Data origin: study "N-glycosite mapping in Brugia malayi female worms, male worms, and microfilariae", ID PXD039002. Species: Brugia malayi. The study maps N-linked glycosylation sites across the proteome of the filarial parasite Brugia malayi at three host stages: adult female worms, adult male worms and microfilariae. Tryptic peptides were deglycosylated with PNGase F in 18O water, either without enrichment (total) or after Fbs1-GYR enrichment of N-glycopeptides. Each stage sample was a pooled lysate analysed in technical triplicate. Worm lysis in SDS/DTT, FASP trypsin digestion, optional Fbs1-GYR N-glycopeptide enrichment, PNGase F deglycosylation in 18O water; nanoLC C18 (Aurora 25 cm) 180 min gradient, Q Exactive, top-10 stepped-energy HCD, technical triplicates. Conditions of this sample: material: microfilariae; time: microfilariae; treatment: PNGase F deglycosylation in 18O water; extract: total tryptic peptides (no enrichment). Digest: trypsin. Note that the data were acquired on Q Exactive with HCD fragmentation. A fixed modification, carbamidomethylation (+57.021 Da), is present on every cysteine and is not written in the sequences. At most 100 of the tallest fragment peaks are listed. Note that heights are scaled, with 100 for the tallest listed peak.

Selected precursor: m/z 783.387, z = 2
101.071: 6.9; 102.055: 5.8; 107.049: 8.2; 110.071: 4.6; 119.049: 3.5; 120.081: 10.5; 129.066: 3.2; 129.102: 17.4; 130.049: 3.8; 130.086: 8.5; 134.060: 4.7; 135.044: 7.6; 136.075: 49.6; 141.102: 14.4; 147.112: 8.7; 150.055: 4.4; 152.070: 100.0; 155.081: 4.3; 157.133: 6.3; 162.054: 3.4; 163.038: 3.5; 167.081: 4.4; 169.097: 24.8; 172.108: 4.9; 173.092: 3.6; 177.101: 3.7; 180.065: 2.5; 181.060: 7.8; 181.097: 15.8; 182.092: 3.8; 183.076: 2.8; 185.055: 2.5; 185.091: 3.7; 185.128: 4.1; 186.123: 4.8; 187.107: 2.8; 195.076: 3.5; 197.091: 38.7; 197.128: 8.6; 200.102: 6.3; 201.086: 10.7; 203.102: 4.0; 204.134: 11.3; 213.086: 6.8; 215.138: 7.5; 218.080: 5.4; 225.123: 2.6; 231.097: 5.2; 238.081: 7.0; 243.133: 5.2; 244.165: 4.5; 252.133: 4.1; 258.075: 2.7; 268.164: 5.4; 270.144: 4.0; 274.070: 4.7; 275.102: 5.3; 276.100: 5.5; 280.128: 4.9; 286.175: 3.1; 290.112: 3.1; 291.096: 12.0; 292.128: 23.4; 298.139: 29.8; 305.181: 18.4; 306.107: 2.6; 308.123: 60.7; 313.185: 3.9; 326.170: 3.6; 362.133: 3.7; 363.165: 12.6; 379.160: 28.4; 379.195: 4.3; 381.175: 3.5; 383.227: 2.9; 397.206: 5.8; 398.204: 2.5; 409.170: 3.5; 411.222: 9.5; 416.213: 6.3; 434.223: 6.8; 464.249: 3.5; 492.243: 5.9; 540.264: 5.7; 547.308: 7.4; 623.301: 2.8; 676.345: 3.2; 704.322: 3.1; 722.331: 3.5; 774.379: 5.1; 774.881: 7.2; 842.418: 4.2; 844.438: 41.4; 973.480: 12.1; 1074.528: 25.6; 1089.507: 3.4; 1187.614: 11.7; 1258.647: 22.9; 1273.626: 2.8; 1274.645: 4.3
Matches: no peptide assigned
Measured neutral mass: 1564.759 Da